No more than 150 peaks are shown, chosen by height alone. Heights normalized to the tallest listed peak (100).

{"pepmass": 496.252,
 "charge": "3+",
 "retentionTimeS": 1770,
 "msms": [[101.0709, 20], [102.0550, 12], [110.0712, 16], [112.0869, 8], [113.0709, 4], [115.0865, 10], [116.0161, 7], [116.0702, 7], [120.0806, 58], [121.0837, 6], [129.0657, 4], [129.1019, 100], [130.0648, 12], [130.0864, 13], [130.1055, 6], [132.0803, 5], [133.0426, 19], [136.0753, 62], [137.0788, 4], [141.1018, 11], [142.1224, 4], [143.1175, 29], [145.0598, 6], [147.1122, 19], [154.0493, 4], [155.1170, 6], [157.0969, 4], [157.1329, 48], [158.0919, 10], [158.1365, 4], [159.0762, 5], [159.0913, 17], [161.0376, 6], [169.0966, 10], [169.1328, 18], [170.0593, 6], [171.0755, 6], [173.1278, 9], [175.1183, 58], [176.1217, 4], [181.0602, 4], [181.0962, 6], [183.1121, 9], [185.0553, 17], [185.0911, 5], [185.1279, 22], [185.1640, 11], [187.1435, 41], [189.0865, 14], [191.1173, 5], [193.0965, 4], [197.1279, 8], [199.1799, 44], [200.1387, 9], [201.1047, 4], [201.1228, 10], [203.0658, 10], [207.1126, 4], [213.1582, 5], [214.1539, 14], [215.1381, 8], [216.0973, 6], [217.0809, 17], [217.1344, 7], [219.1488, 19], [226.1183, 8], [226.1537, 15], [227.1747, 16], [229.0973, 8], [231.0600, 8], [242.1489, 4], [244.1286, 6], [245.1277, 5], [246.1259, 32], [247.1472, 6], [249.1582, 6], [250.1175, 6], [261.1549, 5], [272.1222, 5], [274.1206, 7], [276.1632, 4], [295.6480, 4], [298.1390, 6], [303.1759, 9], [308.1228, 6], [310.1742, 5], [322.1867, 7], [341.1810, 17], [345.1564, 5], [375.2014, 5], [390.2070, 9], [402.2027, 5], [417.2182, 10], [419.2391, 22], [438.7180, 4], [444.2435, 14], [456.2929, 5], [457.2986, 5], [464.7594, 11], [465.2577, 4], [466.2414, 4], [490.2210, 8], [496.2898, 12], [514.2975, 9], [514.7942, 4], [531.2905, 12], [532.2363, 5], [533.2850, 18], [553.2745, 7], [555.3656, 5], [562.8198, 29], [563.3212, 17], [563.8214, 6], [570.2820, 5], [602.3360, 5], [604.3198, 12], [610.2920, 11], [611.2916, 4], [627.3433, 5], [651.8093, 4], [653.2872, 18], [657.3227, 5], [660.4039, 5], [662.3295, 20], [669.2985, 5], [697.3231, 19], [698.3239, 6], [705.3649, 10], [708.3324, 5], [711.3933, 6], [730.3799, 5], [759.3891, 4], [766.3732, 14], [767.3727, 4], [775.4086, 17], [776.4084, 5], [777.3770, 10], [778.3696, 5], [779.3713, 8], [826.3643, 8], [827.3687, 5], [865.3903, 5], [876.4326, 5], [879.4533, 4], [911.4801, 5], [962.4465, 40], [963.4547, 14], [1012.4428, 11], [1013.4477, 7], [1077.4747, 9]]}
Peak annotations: 175.12: y1 +R, 322.19: y2 +F, 419.24: y3 +P, 533.29: y4 +N, 604.32: y5 +A, 705.36: y6 +T, 865.39: y7 +C(+57.02), 962.45: y8 +P, 1077.47: y9 +D, 651.81: y11²⁺ +PK, 185.13: b2 +LA, 158.09: y1-NH3, 197.13: b4-NH3²⁺, 157.13: a2, 341.18: internal PKD, 112.09: immonium R-NH3, 120.08: immonium F, 133.04: immonium C(cam), 121.08: immonium F isotope, 158.14: a2 isotope, 176.12: y1 isotope, 963.45: y8 isotope
Ranked matches:
- LAPKDPC(+57.02)TANPFR	0.99
Mods: carbamidomethylation on C7 | Explained intensity: 23% | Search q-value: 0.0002 | Peptide ends: one end was not made by the enzyme

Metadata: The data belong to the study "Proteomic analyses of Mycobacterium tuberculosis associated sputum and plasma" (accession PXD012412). Species in the dataset: Mycobacterium tuberculosis and Homo sapiens. Conditions of this sample: extract: FASP tryptic digest. Digestion of the proteins employed trypsin. MS/MS on Q Exactive, fragmentation by HCD.